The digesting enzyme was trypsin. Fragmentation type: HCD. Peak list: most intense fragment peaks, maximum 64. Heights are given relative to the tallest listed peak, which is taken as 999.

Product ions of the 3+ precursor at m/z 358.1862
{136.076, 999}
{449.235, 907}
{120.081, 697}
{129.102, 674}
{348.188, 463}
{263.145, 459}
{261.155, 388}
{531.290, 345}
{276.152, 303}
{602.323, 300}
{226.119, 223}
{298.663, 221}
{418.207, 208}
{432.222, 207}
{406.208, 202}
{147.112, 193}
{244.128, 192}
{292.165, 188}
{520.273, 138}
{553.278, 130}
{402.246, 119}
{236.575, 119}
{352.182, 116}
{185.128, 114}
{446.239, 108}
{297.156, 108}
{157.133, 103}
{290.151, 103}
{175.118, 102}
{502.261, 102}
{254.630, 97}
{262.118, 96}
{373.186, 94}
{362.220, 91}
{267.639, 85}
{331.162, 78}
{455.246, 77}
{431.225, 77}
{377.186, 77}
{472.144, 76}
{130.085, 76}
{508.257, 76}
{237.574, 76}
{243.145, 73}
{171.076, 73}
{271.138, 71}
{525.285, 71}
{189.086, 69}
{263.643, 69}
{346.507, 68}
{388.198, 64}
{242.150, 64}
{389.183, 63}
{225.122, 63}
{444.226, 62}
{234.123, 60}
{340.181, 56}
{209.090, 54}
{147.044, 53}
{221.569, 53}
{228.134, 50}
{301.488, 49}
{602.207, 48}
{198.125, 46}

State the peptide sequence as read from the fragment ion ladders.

At charge 3+, a precursor m/z of 358.1862 gives a neutral mass of 1071.537 Da.

y series (read from the C-terminus; start 19.018, water plus a proton):
y1 147.112: +128.094 = K
y2 261.155: +114.043 = N
y3 348.188: +87.033 = S
y4 449.235: +101.047 = T
y5 520.273: +71.038 = A
Mass difference, last y ion to MH+: 552.27 = a gap of unknown composition

b series | from N-terminus | start H+ (1.007):
b2 292.165: +291.158 = a gap that fits K + Y (order open)
b3 406.208: +114.043 = N
b4 553.278: +147.070 = F

Reading, N- to C-terminus: <gap 291.158>NFATSNK (unresolved stretches are given as masses).

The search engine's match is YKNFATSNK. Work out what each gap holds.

The gap of 291.158 is YK, calculated 291.158.
Its calculated mass is 1071.535 Da, and the precursor gives 1071.537.

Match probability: 99%
What each peak is:
| m/z | ion |
|---|---|
| 120.081 | immonium F |
| 129.102 | y1-H2O |
| 130.085 | y1-NH3 |
| 136.076 | immonium Y |
| 147.112 | y1 |
| 171.076 | int(TS-H2O) |
| 189.086 | int(TS) |
| 225.122 | y4^2+ |
| 234.123 | int(NF-CO) |
| 243.145 | y2-H2O |
| 244.128 | y2-NH3 |
| 261.155 | y2 |
| 262.118 | int(NF) |
| 292.165 | b2 |
| 331.162 | y3-NH3 |
| 348.188 | y3 |
| 352.182 | prec-H2O^3+ |
| 388.198 | b3-H2O |
| 389.183 | b3-NH3 |
| 406.208 | b3 |
| 431.225 | y4-H2O |
| 446.239 | y8-H2O^2+ |
| 449.235 | y4 |
| 455.246 | y8^2+ |
| 502.261 | y5-H2O |
| 520.273 | y5 |
| 525.285 | a4 |
| 553.278 | b4 |